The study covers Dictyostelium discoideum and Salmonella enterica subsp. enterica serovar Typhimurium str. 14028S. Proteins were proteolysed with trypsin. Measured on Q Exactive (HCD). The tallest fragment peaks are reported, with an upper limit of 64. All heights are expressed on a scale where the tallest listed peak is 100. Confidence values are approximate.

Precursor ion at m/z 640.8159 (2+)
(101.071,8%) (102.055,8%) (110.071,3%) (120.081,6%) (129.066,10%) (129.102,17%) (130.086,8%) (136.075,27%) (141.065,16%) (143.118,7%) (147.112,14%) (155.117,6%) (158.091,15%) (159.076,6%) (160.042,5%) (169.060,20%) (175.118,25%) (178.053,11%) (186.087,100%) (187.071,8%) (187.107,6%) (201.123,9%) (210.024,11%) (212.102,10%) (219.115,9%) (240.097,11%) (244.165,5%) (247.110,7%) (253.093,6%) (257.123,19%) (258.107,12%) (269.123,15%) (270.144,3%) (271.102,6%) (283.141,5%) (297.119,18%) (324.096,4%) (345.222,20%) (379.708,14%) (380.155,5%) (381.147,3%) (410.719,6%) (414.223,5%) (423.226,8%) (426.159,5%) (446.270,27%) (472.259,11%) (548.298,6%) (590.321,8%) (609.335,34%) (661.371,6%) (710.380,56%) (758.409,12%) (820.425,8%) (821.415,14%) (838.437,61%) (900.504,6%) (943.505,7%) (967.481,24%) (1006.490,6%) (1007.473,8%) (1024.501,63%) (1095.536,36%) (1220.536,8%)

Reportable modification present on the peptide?
None.

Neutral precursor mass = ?
Result 1279.617 Da; calc: (m/z − 1.00728) × 2.

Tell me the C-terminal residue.
Arginine, i.e. R.

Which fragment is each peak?
| m/z | ion |
|---|---|
| 175.118 | y1 |
| 345.222 | y3 |
| 446.270 | y4 |
| 609.335 | y5 |
| 710.380 | y6 |
| 838.437 | y7 |
| 967.481 | y8 |
| 1024.501 | y9 |
| 1095.536 | y10 |
| 186.087 | b2 |
| 257.123 | b3 |
| 820.425 | y7-H2O |
| 821.415 | y7-NH3 |
| 410.719 | y7-H2O²⁺ |
| 1006.490 | y9-H2O |
| 1007.473 | y9-NH3 |
| 169.060 | b2-NH3 |
| 240.097 | b3-NH3 |
| 297.119 | b4-NH3 |
| 426.159 | b5-NH3 |
| 158.091 | a2 |
| 129.066 | int AG |
| 141.065 | int TG-H2O |
| 159.076 | int TG |
| 187.071 | int GE |
| 258.107 | int EQ |
| 101.071 | Imm-Q |
| 102.055 | Imm-E |
| 136.075 | Imm-Y |

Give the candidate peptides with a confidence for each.
ANAGEQTYTGIR [0.99]

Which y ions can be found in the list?
y1, y3, y4, y5, y6, y7, y8, y9 and y10.

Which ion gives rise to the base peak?
m/z 186.087 = b2; the first 2 residues (AN), charge 1+.

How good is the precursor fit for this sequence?
Using the theoretical m/z of 640.8151, one obtains an error of +1.2 ppm.